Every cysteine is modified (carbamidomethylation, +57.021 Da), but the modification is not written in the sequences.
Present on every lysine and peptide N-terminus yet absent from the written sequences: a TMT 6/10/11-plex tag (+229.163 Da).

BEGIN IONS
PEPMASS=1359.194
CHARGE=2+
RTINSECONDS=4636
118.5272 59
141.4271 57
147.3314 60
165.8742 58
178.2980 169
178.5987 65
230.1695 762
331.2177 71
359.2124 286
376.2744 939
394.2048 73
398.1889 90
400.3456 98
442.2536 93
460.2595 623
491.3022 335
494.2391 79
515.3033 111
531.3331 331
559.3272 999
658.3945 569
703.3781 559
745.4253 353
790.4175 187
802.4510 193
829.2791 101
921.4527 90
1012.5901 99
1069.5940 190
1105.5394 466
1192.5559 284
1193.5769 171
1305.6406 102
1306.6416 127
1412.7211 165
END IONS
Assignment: ETVVSGPLGVEDISPSMSPDDK (99%)
Modifications: only the fixed ones; Calculated mass: 2716.3883 Da; Share of listed intensity explained: 87%; Bonds covered: 16 of 21; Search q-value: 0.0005; Neutral mass: 2716.373 Da; Order not shown by the fragments: P7-L8, V10-D12, P15-S16, P19-D20
Labelled peaks: 230.1695 [tag ion] | 331.2177 [a1] | 359.2124 [b1] | 376.2744 [y1] | 442.2536 [b2-H2O] | 460.2595 [b2] | 491.3022 [y2] | 531.3331 [a3] | 559.3272 [b3] | 658.3945 [b4] | 703.3781 [y4] | 745.4253 [b5] | 790.4175 [y5] | 802.4510 [b6] | 921.4527 [y6] | 1012.5901 [b8] | 1069.5940 [b9] | 1105.5394 [y8] | 1192.5559 [y9] | 1305.6406 [y10] | 1306.6416 [y10 isotope] | 1412.7211 [b12]

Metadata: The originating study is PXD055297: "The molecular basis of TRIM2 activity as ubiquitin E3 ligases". Species in the dataset: Homo sapiens and Mus musculus. Experimental condition: method: TMT isobaric labelling, high pH reversed-phase fractionation, nanoLC-MS/MS DDA; fraction: fraction 10. Digestion of the proteins employed trypsin. These are HCD spectra.